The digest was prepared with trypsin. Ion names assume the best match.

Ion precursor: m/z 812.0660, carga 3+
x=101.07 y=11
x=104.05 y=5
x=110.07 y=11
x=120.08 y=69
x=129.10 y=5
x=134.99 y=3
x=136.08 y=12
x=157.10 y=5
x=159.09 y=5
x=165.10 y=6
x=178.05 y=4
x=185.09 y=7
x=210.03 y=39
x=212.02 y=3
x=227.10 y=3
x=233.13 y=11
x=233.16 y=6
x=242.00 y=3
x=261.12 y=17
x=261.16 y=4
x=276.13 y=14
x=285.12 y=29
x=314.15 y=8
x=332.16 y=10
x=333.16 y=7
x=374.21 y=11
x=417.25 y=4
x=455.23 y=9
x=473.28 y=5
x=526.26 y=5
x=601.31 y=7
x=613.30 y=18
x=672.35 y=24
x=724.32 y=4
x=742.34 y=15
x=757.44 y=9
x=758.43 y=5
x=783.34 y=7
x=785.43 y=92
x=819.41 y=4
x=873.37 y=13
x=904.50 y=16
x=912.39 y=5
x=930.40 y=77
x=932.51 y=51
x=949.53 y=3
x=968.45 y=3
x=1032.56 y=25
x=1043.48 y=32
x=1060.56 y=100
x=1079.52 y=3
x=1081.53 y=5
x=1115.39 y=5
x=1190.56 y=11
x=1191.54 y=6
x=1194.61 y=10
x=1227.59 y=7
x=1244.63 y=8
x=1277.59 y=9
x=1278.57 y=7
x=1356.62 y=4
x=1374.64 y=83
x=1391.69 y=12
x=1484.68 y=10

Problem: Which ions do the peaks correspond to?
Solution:
  1060.56 b9
  785.43 b7
  1374.64 y13
  930.40 y9
  120.08 imm. F
  1043.48 y10
  285.12 y2
  1032.56 a9
  672.35 b6
  613.30 y6
  742.34 y7
  276.13 int(FQ)
  873.37 y8
  1190.56 y11
  101.07 imm. Q
  110.07 imm. H
  332.16 int(PSF)
  1484.68 y14-H2O
  1277.59 y12
  455.23 y4
  1244.63 b11
  314.15 int(PSF-H2O)
  185.09 int(PS)
  601.31 b5
  233.16 int(LF-CO)
  526.26 y5
  912.39 y9-H2O
  157.10 int(PS-CO)
  104.05 imm. M
  724.32 y7-H2O
  1356.62 y13-H2O
  261.16 int(LF)
  227.10 int(PE)

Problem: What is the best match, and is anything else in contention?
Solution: {"FRAPEALFQPSFLGMESAGIHE": 0.99}

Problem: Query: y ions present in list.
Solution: y2, y4, y5, y6, y7, y8, y9, y10, y11, y12 and y13.

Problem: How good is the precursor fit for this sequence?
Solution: m/z calculated: 812.0668. Resulting error: -1.0 ppm.